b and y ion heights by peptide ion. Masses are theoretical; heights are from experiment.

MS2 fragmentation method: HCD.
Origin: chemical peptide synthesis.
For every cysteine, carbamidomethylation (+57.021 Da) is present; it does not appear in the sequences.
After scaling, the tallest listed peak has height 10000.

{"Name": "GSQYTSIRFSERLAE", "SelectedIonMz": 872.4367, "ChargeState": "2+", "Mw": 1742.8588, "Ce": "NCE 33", "masses": [145.061,148.060,219.098,273.119,332.182,436.183,488.283,504.267,537.230,560.809,604.325,617.325,624.262,654.849,704.357,706.849,736.381,763.392,798.910,800.410,851.426,893.448,1040.516,1127.548,1256.591], "heights": [1493,2090,2388,5972,448,1493,6270,448,1194,1194,1343,1493,448,1045,2986,10000,1045,2388,4775,895,8208,1940,448,746,2837], "ion": ["b2","y1","y2","b3","y3","b4","y4","y8 2+","b5","y9 2+","y10 2+","y5","b6","y11 2+","y6","b12 2+","y12 2+","b13 2+","b14 2+","y13 2+","y7","b8","b9","b10","b11"]}

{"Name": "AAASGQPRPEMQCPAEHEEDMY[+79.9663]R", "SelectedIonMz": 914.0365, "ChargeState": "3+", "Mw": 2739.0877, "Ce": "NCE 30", "masses": [143.081,175.119,214.119,301.151,486.231,530.184,549.189,594.705,664.216,678.750,692.808,739.385,758.765,793.259,909.904,922.301,965.480,974.425,1059.360,1127.939,1188.403,1224.579,1263.995,1299.514,1356.493,1384.610], "heights": [4299,2000,4099,1700,2500,8301,5498,1500,2500,10000,4399,2300,3701,5000,2400,6899,2700,2800,8101,4900,1600,5898,3701,2600,5298,3601], "ion": ["b2","y1","b3","b4","b6","y7 2+","y3","y8 2+","y4","y10 2+","b13 2+","b8","y11 2+","y5","b17 2+","y6","b10","b18 2+","y7","y17 2+","y8","b12","y20 2+","y21 2+","y10","b13"]}

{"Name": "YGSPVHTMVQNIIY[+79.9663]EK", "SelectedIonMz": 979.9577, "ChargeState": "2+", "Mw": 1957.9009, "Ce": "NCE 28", "masses": [147.113,276.155,519.185,607.785,632.269,641.304,664.327,728.339,742.352,745.353,826.399,842.384,859.396,869.915,873.392,898.426,972.461,1086.523,1100.519,1214.562,1217.564,1318.611,1327.646,1440.730,1455.670,1683.760], "heights": [1000,2000,10000,1801,6099,3701,2200,5298,2000,1801,8599,600,2300,3101,700,800,2900,3000,2300,2700,3799,4299,5698,5400,3000,1000], "ion": ["y1","y2","y3","b11 2+","y4","b6","b12 2+","y11 2+","b7","y5","y13 2+","b14 2+","y6","y14 2+","b8","y15 2+","b9","y8","b10","b11","y9","y10","b12","b13","y11","b14"]}